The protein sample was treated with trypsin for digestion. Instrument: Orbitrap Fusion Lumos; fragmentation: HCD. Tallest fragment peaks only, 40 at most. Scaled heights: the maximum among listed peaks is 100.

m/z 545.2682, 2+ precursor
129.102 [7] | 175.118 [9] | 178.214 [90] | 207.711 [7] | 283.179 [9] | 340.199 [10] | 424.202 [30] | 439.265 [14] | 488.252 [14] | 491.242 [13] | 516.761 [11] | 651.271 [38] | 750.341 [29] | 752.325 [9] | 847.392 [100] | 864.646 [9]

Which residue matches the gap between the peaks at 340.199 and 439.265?
The two peaks differ by 99.066; this matches valine (V), residue mass 99.068.

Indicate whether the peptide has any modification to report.
Yes, the peptide is modified: a diglycine remnant of ubiquitin on K1, carbamidomethylation on C4 and carbamidomethylation on C7.

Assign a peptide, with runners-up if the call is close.
K(+114.04)PVC(+57.02)GVC(+57.02)R (0.99)

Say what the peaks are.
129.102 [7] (?) | 175.118 [9] (y1) | 178.214 [90] (?) | 207.711 [7] (?) | 283.179 [9] (?) | 340.199 [10] (b2) | 424.202 [30] (y7^2) | 439.265 [14] (b3) | 488.252 [14] (?) | 491.242 [13] (y4) | 516.761 [11] (?) | 651.271 [38] (y5) | 750.341 [29] (y6) | 752.325 [9] (?) | 847.392 [100] (y7) | 864.646 [9] (?)

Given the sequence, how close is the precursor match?
Calculated m/z 545.2682 implies an error of -0.1 ppm.

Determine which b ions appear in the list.
b2 and b3.